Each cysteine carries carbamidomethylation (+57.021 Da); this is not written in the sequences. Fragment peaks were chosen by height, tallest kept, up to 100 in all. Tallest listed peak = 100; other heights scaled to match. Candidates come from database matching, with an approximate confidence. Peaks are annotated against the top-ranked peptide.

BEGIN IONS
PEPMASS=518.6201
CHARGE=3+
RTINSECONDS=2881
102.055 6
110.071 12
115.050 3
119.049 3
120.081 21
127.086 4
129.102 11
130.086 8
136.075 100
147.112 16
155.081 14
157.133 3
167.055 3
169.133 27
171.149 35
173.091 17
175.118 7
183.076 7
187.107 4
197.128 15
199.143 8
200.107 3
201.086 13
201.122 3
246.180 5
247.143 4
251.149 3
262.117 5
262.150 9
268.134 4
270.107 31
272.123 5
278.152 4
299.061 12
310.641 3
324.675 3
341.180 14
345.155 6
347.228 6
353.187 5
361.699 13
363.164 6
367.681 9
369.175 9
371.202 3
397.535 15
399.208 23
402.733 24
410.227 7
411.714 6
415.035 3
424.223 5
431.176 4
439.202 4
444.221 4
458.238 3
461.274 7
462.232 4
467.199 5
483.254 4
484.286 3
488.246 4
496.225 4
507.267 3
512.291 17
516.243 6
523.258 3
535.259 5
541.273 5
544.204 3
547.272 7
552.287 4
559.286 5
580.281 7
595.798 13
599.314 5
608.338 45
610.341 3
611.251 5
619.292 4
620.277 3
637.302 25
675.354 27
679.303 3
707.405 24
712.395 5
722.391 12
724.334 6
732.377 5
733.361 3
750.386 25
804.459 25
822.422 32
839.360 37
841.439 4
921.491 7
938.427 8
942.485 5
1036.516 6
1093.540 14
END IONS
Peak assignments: y5 (608.338), b7 (637.302), b8 (750.386), y7 (804.459), y7²⁺ (402.733), y6 (707.405), F immonium (120.081), y1 (147.112), b12-NH3²⁺ (595.798), a8 (722.391), H immonium (110.071), y1-H2O (129.102), y1-NH3 (130.086), b6 (580.281), y4 (461.274), y3 (347.228), FNT-H2O internal (345.155), FNT internal (363.164), y2 (246.180), PVFNT internal (559.286), b5 (467.199), b8-H2O (732.377), b9²⁺ (424.223), a6 (552.287), a5 (439.202), b7-H2O (619.292), VFNT internal (462.232), b7-NH3 (620.277), b2 (115.050), PVFN internal (458.238), b8-NH3 (733.361), b7-NH3²⁺ (310.641)
Sequence: GGNTHLGLPVFNTVK
Confidence: 0.99
PTMs: none
Theoretical neutral mass: 1552.8362 Da
Bonds covered: 11 of 14
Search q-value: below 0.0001
Protein match: Succinate--CoA ligase [ADP/GDP-forming] subunit alpha, mitochondrial (LOC116307395, A0A6P8J9G9)
Residues the ladder does not order: N3-H5

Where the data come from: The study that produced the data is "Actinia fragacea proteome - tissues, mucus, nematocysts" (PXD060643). The sample analysed here came from Actinia fragacea. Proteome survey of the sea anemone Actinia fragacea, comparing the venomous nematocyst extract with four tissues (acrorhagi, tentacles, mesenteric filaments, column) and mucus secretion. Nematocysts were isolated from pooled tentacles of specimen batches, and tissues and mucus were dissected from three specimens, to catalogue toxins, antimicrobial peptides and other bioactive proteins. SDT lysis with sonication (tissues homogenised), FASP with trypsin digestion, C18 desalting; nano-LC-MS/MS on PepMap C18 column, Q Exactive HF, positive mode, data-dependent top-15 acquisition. Sample details: material: nematocysts; extract: SDT buffer protein extract, trypsin digest. Proteins were subjected to digestion with trypsin. The instrument was Q Exactive HF.